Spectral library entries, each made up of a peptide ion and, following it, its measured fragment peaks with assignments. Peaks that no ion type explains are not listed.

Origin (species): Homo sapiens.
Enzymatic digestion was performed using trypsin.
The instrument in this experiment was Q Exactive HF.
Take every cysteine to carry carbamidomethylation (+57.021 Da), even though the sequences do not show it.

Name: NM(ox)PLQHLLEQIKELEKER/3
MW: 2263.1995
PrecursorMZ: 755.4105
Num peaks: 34
110.072 22 imm H
175.120 36 y1
183.150 15 int. PL-CO
198.088 13 b2-CH4SO
211.145 12 int. PL
245.057 12 b2-NH3
251.152 10 int. HL
262.087 54 b2
339.205 15 int. PLQ
432.263 10 y3
466.269 11 y7^2
476.262 9 int. PLQH
561.295 9 y4
589.351 12 int. PLQHL
668.387 35 y16^3
674.389 17 y5
702.439 9 int. PLQHLL
707.905 9 y11^2
734.077 10 precursor-CH4SO^3
734.414 17 precursor-CH4SO^3 M+1
764.445 15 y12^2
803.431 38 y6
832.975 44 y13^2
888.013 9 y14-H2O^2
888.495 27 y14-NH3^2
896.999 19 y14^2
931.524 37 y7
993.562 13 y16-NH3^2
1002.074 100 y16^2
1044.618 14 y8
1172.659 13 y9
1301.719 18 y10
1414.805 28 y11
1527.897 12 y12
Chance of being right: 0.99

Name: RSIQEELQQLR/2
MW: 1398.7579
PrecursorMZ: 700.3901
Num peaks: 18
112.088 10 imm R-NH3
157.110 12 y1-H2O
158.093 21 y1-NH3
175.120 69 y1
614.331 9 b5
657.413 11 y5
691.387 17 precursor-H2O^2
691.878 100 precursor-NH3^2
786.448 10 y6
856.456 15 b7
984.517 16 b8
1043.552 10 y8
1112.577 13 b9
1156.633 9 y9
1197.661 11 a10
1225.670 10 b10
1226.657 9 y10-NH3
1243.674 21 y10
Chance of being right: 0.99

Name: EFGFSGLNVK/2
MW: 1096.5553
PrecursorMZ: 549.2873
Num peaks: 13
120.081 100 imm F
129.103 22 y1-H2O
130.087 8 y1-NH3
147.114 15 y1
246.184 5 y2
249.125 28 a2
259.110 15 b2-H2O
343.206 5 y3-NH3
360.228 7 y3
530.334 12 y5
617.366 28 y6
764.441 6 y7
821.461 20 y8
Chance of being right: 0.99